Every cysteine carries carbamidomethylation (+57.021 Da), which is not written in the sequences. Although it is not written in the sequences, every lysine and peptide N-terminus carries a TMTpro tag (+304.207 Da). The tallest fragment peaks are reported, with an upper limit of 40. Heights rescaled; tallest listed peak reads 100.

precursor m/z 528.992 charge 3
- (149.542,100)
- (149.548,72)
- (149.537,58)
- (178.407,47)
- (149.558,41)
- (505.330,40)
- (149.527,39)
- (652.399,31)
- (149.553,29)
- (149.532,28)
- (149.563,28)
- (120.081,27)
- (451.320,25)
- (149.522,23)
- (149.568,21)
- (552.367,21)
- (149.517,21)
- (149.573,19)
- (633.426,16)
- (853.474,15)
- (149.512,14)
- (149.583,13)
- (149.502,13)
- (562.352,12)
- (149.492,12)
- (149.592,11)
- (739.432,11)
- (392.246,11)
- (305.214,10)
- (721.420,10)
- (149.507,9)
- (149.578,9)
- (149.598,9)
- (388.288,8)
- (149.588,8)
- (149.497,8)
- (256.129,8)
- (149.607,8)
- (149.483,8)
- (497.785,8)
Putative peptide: SLFSNVVT[Dehydrated]K
Conf.: outside chance
Measured neutral mass: 1583.954 Da
Annotated peaks: [(451.320, "y1 +K"), (633.426, "y3 +VT[Dehydrated]"), (392.246, "b1 +S"), (505.330, "b2 +L"), (652.399, "b3 +F"), (739.432, "b4 +S"), (853.474, "b5 +N"), (721.420, "b4-H2O"), (120.081, "F immonium"), (305.214, "whole tag")]

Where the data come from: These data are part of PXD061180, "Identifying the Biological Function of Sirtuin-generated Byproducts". The sample under study is from Homo sapiens. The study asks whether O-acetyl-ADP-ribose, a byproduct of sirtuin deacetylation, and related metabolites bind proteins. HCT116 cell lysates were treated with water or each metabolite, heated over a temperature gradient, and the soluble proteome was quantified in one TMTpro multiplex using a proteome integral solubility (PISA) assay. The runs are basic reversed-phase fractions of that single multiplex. Recorded for this sample: strain: HCT116; material: cell lysate; extract: soluble fraction after 48-58 °C heat gradient; multiplexed treatments: water control, O-acetyl-ADP-ribose, ADP-ribose, nicotinamide, NAD, AMP (1 mM each). The protease used was trypsin. Instrument = Orbitrap Fusion Lumos; fragmentation = HCD.